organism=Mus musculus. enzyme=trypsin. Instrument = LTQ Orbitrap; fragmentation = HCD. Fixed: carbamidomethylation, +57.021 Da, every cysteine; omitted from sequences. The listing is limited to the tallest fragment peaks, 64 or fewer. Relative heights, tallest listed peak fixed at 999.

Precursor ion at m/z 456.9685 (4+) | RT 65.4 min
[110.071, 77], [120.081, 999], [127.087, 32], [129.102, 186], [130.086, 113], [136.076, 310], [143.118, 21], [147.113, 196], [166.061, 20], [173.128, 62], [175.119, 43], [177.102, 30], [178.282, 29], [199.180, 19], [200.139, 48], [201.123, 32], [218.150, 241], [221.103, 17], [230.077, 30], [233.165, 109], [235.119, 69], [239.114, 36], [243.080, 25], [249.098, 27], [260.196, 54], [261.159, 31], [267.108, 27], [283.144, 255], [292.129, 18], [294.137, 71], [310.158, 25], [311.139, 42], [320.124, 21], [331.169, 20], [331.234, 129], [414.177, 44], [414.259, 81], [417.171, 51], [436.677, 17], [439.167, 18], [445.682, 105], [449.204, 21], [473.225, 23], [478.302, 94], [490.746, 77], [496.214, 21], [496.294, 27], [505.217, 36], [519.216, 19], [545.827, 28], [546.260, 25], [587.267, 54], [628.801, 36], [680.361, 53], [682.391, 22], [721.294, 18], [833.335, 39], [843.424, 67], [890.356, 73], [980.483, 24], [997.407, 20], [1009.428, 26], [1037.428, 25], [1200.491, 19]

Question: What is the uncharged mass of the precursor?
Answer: Multiplying (m/z − 1.00728) by 4 gives a neutral mass of 1823.845 Da.

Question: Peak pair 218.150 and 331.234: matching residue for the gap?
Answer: The step is 113.084; leucine or isoleucine (L/I) has residue mass 113.084 and matches it.

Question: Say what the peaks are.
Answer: 147.113 (y(1)), 218.150 (y(2)), 331.234 (y(3)), 478.302 (y(4)), 682.391 (y(6)), 473.225 (y(12)+++), 311.139 (b(2)), 449.204 (b(7)++), 1200.491 (b(10)), 129.102 (y(1)-H2O), 130.086 (y(1)-NH3), 200.139 (y(2)-H2O), 201.123 (y(2)-NH3), 283.144 (a(2)), 221.103 (HT-H2O internal), 233.165 (FI-CO internal), 235.119 (PH internal), 239.114 (HT internal), 261.159 (FI internal), 320.124 (DGF internal), 587.267 (PHTHN internal), 110.071 (H immonium), 120.081 (F immonium), 136.076 (Y immonium)

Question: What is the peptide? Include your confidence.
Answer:
1) FYPHTHNMDGFFIAK, 99%

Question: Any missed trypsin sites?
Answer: It has none.

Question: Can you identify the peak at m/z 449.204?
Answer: It is b(7)++ at m/z 449.204: the first 7 residues (FYPHTHN), charge 2+.

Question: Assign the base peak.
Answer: Assignment for m/z 120.081: F immonium, i.e. the immonium ion of phenylalanine.

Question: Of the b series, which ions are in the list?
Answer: b2, b7 and b10.